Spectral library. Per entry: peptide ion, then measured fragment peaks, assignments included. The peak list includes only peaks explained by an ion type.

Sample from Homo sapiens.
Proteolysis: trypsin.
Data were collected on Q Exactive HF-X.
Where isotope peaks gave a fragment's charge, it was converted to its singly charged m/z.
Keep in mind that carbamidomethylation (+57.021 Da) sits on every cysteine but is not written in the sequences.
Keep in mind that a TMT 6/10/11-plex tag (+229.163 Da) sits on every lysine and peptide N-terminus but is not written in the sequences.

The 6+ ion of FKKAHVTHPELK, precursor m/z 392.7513
[102.055, 59] (Imm-E);
[110.072, 989] (Imm-H);
[120.081, 61] (Imm-F);
[199.108, 160] (int(PE-CO));
[211.120, 47] (int(TH-CO));
[227.103, 116] (int(PE));
[230.171, 449] (whole tag);
[239.115, 36] (int(TH));
[376.277, 612] (y1);
[489.362, 363] (y2);
[600.394, 70] (y3-H2O);
[618.405, 185] (y3);
[697.447, 27] (y4-H2O);
[715.458, 112] (y4);
[1063.763, 68] (a3);
[1091.757, 121] (b3);
[1134.800, 264] (a4);
[1162.796, 251] (b4);
[1271.859, 563] (a5);
[1299.855, 999] (b5);
[1370.928, 200] (a6);
[1398.924, 283] (b6);
[1471.975, 101] (a7);
[1481.962, 372] (b7-H2O);
[1499.972, 280] (b7);
[1609.037, 139] (a8);
[1637.030, 36] (b8)
Conf.: almost certain, 99%

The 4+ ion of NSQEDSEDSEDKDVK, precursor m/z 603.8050
[102.055, 315] (Imm-E);
[230.171, 999] (whole tag);
[344.214, 270] (b1);
[376.277, 627] (y1);
[431.247, 293] (b2);
[475.345, 295] (y2);
[559.305, 487] (b3);
[590.373, 137] (y3);
[688.346, 209] (b4);
[803.378, 351] (b5);
[947.631, 437] (y4);
[1062.660, 415] (y5);
[1191.701, 247] (y6);
[1278.733, 526] (y7);
[1393.761, 535] (y8);
[1522.806, 131] (y9);
[1609.838, 125] (y10)
Conf.: almost certain, 99%

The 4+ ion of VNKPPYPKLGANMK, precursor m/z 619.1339
[136.076, 104] (Imm-Y);
[230.171, 873] (whole tag);
[301.244, 55] (a1);
[329.239, 68] (b1);
[376.277, 201] (y1);
[443.282, 54] (b2);
[507.317, 35] (y2);
[621.361, 41] (y3);
[749.419, 111] (y5);
[772.546, 183] (a3);
[800.541, 235] (b3);
[862.504, 51] (y6);
[897.595, 30] (b4);
[1129.716, 150] (a6);
[1157.710, 162] (b6);
[1316.816, 229] (y8);
[1479.881, 38] (y9);
[1576.933, 76] (y10);
[1673.986, 188] (y11);
[1782.129, 29] (b10);
[2145.289, 45] (y13);
[2473.525, 999] (parent)
Conf.: almost certain, 99%